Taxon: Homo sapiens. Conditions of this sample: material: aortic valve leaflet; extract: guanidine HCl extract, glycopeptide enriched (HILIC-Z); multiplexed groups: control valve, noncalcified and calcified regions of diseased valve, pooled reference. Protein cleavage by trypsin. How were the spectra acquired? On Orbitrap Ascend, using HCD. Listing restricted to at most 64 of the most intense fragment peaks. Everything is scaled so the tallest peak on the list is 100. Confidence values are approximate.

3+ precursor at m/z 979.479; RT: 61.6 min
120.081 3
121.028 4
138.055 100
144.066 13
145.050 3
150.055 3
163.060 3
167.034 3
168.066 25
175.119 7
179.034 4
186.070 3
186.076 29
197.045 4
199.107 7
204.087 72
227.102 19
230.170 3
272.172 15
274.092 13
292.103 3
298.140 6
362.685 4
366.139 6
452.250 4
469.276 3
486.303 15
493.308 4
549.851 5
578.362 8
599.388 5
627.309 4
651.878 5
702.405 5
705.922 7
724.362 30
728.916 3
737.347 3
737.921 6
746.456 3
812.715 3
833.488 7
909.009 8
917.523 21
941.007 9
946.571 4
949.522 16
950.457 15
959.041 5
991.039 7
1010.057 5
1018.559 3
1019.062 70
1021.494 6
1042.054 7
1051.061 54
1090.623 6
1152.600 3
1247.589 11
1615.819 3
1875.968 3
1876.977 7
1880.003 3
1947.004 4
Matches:
#1 [+304.2071]-M[+15.9949]IENGSLSFLPTLR plus an N-glycan near 1038 Da; its composition is open | 90%
Precursor neutral mass: 2935.415 Da
Interpreted peaks: 120.081 -> immonium F | 138.055 -> HexNAc fragment oxonium | 144.066 -> HexNAc fragment oxonium | 168.066 -> HexNAc-2H2O oxonium | 175.119 -> y1 | 186.076 -> HexNAc-H2O oxonium | 199.107 -> int(PT) | 204.087 -> HexNAc oxonium | 366.139 -> HexHexNAc oxonium | 452.250 -> b1 | 469.276 -> y4-NH3 | 486.303 -> y4 | 599.388 -> y5 | 746.456 -> y6 | 833.488 -> y7 | 946.571 -> y8 | 949.522 -> Y0++ | 1051.061 -> Y1++ | 1090.623 -> y10